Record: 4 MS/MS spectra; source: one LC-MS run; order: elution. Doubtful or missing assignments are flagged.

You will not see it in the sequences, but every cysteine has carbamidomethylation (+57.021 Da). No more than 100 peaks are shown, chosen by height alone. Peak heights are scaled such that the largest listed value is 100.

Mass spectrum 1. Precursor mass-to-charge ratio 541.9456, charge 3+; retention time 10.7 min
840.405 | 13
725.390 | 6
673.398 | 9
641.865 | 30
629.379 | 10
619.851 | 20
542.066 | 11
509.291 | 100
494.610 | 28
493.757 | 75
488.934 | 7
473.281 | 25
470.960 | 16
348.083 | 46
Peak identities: {"473.281": "y4", "509.291": "prec-H3PO4+++", "673.398": "y6", "840.405": "y7"}
ID: GRIEAVASS[Phospho]SLQGLR
Posterior probability: 30%
Close rivals: GRIEAVAS[Phospho]SSLQGLR [25%]

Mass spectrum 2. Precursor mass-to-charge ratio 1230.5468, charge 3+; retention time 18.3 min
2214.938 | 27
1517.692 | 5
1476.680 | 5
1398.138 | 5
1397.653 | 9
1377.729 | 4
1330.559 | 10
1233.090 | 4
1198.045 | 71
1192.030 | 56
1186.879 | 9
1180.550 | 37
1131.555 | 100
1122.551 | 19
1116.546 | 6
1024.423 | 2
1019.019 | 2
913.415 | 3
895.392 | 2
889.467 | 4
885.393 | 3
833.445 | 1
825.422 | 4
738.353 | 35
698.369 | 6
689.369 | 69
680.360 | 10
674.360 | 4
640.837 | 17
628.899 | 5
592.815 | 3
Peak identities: {"640.837": "y12-H3PO4++", "689.369": "y13-H3PO4++", "738.353": "y13++", "825.422": "y16-H3PO4++", "889.467": "y17-H3PO4++", "895.392": "b8-H2O", "913.415": "b8", "1024.423": "b9-NH3", "1131.555": "y21-H3PO4++", "1180.550": "y21++", "1330.559": "b12", "1377.729": "y13-H3PO4", "2214.938": "b20"}
ID: EVAENQQNQSSDPEEEKGSQPPPAAESQS[Phospho]SLRR
Posterior probability: 20%
Close rivals: EVAENQQNQSSDPEEEKGSQPPPAAESQSS[Phospho]LRR [20%]; EVAENQQNQSSDPEEEKGSQPPPAAES[Phospho]QSSLRR [20%]

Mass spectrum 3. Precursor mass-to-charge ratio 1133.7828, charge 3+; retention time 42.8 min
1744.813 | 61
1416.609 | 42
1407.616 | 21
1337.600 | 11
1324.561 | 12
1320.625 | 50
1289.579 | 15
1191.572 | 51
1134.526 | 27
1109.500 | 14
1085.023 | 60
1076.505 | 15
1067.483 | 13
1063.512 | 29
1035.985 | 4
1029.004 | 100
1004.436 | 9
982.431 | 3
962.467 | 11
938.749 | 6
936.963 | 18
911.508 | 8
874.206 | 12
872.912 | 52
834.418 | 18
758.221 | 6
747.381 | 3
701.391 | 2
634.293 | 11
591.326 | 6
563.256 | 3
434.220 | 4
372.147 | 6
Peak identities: {"372.147": "b4-H3PO4", "434.220": "y3", "563.256": "y4", "634.293": "y5", "747.381": "y6", "834.418": "y7", "872.912": "y17++", "936.963": "y18++", "962.467": "y8", "1029.004": "y20++", "1063.512": "y9", "1191.572": "y11", "1320.625": "y12", "1324.561": "y25-H3PO4++", "1416.609": "y27-H3PO4++", "1744.813": "y17"}
ID: SS[Phospho]SQPSSCCS[Phospho]DPSKPGGNVEGATQSLAEQMR
Posterior probability: 15%
Close rivals: SS[Phospho]SQPSS[Phospho]CCSDPSKPGGNVEGATQSLAEQMR [10%]; S[Phospho]SSQPSSCCS[Phospho]DPSKPGGNVEGATQSLAEQMR [10%]; S[Phospho]SSQPSS[Phospho]CCSDPSKPGGNVEGATQSLAEQMR [10%]

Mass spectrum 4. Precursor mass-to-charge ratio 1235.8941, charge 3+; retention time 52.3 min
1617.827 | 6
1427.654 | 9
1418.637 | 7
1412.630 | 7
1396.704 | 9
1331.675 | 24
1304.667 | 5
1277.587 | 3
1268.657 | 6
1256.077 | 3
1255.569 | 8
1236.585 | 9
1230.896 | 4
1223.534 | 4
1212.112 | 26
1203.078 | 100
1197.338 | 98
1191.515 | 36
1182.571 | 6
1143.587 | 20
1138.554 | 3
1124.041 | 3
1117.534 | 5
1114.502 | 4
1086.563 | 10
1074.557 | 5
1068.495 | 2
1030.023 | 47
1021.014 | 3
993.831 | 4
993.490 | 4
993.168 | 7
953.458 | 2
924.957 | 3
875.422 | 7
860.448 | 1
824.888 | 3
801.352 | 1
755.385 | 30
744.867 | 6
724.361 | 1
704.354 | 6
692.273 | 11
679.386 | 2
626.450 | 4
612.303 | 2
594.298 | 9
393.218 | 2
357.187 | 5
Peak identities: {"755.385": "y7", "824.888": "y14++", "875.422": "y15++", "924.957": "y16++", "1021.014": "y18-H2O++", "1030.023": "y18++", "1086.563": "y19++", "1143.587": "y20++", "1212.112": "y21++", "1268.657": "y22++", "1277.587": "y11", "1331.675": "y24-H3PO4++", "1418.637": "b24++"}
ID: EEEEDGQEGS[Phospho]IHNLPLVTSQRPFYDGPMPTPR
Posterior probability: 90%
Chemical formula: C156H238N43O58PS
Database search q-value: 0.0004
From protein: WD repeat and HMG-box DNA-binding protein 1 (WDHD1, O75717)

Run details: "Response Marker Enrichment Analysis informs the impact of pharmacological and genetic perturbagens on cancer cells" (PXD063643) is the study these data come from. The sample analysed here came from Homo sapiens. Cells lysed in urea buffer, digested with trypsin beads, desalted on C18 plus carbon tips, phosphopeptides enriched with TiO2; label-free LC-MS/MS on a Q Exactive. Recorded for this sample: strain: P31/FUJ; material: acute myeloid leukaemia cell line cells; health: acute myeloid leukaemia; treatment: cytarabine; dose: 2 µM; time: 24 h; extract: phosphopeptide enrichment (TiO2). Peptides were produced with trypsin as the protease. What were the spectra measured on? Q Exactive.